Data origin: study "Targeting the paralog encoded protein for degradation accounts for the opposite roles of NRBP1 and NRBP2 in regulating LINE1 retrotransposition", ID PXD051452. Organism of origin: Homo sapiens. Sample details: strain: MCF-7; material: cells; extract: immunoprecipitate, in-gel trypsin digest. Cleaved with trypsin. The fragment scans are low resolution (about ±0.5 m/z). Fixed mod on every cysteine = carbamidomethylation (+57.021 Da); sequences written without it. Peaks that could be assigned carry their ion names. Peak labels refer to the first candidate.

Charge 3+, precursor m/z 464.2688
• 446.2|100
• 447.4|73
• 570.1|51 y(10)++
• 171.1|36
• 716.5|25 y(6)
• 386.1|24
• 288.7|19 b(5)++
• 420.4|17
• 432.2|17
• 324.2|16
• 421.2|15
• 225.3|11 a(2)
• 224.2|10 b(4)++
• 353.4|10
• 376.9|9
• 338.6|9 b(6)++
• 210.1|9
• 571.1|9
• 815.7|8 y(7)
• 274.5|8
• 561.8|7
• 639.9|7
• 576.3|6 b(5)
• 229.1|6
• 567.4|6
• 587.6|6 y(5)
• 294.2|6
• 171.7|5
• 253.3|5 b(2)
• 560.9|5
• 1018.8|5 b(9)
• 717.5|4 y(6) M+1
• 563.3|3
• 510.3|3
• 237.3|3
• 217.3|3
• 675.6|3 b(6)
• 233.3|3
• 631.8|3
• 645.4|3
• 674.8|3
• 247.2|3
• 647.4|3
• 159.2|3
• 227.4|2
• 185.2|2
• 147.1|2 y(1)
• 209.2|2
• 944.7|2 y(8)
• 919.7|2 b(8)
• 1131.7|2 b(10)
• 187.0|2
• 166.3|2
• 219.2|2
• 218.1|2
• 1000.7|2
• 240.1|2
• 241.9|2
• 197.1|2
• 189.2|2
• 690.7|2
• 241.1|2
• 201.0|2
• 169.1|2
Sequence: (+26.02)-LLGHEVEDVIIK [highly likely]
Modifications: an acetaldehyde adduct on the N-terminus | Monoisotopic mass: 1389.7868 Da | Error: -1.6 ppm | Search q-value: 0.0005 | Source protein: Regulator of nonsense transcripts 1 (UPF1, Q92900) | Position in protein: 456-467 | Taxon: Homo sapiens | Residues whose order the peaks leave open: L1-L2, G3-H4